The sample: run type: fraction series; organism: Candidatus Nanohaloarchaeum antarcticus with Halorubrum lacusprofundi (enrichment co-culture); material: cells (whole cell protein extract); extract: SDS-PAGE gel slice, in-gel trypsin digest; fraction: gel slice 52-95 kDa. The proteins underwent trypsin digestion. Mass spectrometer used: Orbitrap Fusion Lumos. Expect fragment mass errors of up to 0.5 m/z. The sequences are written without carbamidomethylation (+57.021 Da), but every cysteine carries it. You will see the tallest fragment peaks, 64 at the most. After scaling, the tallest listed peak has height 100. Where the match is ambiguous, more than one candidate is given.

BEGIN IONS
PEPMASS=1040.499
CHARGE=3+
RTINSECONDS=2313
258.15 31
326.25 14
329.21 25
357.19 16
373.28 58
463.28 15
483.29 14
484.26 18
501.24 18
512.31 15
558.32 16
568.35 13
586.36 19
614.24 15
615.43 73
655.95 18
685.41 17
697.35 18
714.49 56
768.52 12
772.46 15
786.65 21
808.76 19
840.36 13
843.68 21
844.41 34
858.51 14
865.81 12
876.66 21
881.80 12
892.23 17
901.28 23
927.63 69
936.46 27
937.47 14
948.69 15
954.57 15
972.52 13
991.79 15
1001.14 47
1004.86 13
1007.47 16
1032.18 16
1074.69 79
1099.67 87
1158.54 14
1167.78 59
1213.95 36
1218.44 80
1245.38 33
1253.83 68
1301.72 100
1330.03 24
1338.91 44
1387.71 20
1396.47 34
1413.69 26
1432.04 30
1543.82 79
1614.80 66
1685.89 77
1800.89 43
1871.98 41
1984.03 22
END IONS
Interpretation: SGIADGLATWFEADAANQSDGDNVVGGKPTR
Chance of being right: 90%
Close rivals: none found
PTMs: none
Chemical formula: C132H203N39O49
Calculated monoisotopic mass: 3118.4592 Da
Matched intensity: 76%
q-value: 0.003
Measured neutral mass: 3118.475 Da
Order not shown by the fragments: S1-I3, G6-L7, N17-Q18, S19-D20, G21-D22, N23-V24, G27-K28, P29-R31
Fragment ions: 373.28 -> y3 +PTR, 558.32 -> y5 +GK, 615.43 -> y6 +G, 714.49 -> y7 +V, 927.63 -> y9 +NV, 1099.67 -> y11 +GD, 1301.72 -> y13 +SD, 1543.82 -> y15 +NQ, 772.46 -> y15(2+), 1614.80 -> y16 +A, 1685.89 -> y17 +A, 843.68 -> y17(2+), 1800.89 -> y18 +D, 1871.98 -> y19 +A, 936.46 -> y19(2+), 1001.14 -> y20(2+) +E, 1074.69 -> y21(2+) +F, 1167.78 -> y22(2+) +W, 1218.44 -> y23(2+) +T, 1253.83 -> y24(2+) +A, 1338.91 -> y26(2+) +GL, 1396.47 -> y27(2+) +D, 1432.04 -> y28(2+) +A, 258.15 -> b3 +SGI, 329.21 -> b4 +A, 614.24 -> b7 +DGL, 685.41 -> b8 +A, 972.52 -> b10 +TW, 892.23 -> y18-H2O(2+), 483.29 -> b6-H2O, 768.52 -> b9-H2O, 954.57 -> b10-H2O, 1413.69 -> b29-H2O(2+), 586.36 -> a7, 484.26 -> y4-NH3 or b6-NH3, 501.24 -> b6 or y4, 901.28 -> y18(2+) or b18-H2O(2+)